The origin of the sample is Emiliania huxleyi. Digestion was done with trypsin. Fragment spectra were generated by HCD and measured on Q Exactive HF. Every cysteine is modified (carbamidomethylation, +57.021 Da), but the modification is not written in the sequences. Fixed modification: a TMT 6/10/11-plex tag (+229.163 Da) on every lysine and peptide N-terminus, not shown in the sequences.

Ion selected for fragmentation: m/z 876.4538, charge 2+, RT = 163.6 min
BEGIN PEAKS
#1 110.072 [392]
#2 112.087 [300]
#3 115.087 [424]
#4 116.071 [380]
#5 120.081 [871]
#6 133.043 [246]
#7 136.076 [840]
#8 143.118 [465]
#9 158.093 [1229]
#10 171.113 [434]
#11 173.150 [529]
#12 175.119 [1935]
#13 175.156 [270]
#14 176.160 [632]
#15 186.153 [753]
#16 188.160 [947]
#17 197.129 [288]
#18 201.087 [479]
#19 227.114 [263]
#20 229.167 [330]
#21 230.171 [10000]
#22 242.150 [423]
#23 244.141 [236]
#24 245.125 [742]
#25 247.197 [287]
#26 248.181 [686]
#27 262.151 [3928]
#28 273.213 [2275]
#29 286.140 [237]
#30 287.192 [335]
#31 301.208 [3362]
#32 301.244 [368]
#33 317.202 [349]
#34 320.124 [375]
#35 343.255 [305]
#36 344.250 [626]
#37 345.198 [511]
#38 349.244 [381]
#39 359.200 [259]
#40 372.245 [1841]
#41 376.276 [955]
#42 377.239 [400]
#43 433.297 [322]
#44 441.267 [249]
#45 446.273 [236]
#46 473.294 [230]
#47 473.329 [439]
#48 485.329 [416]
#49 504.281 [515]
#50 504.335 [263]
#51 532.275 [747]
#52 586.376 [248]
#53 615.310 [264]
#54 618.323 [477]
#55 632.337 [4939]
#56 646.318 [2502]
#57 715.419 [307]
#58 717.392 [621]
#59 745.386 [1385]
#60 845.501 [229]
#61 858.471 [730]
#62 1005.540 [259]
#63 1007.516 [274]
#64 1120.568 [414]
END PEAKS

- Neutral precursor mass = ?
  Neutral mass = 2 × (m/z − 1.00728) = 1750.893 Da.

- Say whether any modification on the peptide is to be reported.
  Nope.

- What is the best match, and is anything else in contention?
  AACNVLFDGLAESR
Estimated confidence: near certain
Could also be: none close

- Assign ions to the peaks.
  112.087 imm(R-NH3)
120.081 imm(F)
133.043 imm(C(cam))
143.118 int(GL-CO)
158.093 y1-NH3
171.113 int(GL)
175.119 y1
201.087 int(AE)
230.171 tag ion
242.150 int(GLA)
244.141 y2-H2O
245.125 y2-NH3
262.151 y2
273.213 a1
286.140 int(DGL)
301.208 b1
320.124 int(FDG)
344.250 a2
372.245 b2
504.281 a3
532.275 b3
615.310 y6-NH3
618.323 a4
632.337 y6
646.318 b4
717.392 a5
745.386 b5
858.471 b6
1005.540 b7
1007.516 y9
1120.568 b8